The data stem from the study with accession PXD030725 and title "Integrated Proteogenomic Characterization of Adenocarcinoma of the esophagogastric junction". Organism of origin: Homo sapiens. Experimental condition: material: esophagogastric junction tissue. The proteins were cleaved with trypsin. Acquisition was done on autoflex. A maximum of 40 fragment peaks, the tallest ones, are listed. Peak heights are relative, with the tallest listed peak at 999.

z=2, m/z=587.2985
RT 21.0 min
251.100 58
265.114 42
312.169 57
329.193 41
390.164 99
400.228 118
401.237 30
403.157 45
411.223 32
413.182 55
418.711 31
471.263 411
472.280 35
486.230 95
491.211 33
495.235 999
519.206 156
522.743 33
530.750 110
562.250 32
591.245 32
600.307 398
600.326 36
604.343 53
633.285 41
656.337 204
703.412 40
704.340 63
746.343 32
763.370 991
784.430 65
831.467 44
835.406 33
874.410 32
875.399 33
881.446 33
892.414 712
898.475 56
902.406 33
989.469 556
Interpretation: LAPEYEAAAT(-18.01)R
Confidence in the match: 85%
Lower-ranked matches: none of these (prob. 15%)
Chemical formula: C52H80N14O17 | Protein match: Protein disulfide-isomerase A3 (PDIA3, P30101) | Protein positions: 63-73 | Protein's organism: Homo sapiens | Residues whose order the peaks leave open: A9-R11
Peak identities:
- 495.235: y9++
- 763.370: y7+
- 892.414: y8+
- 989.469: y9+
- 471.263: y5+
- 600.307: y6+
- 519.206: int. PEYE
- 400.228: y4+
- 530.750: y10++
- 390.164: int. PEY
- 486.230: y9-H2O++
- 312.169: y3-NH3+
- 329.193: y3+
- 875.399: y8-NH3+
- 746.343: y7-NH3+
- 411.223: b4+
- 874.410: y8-H2O+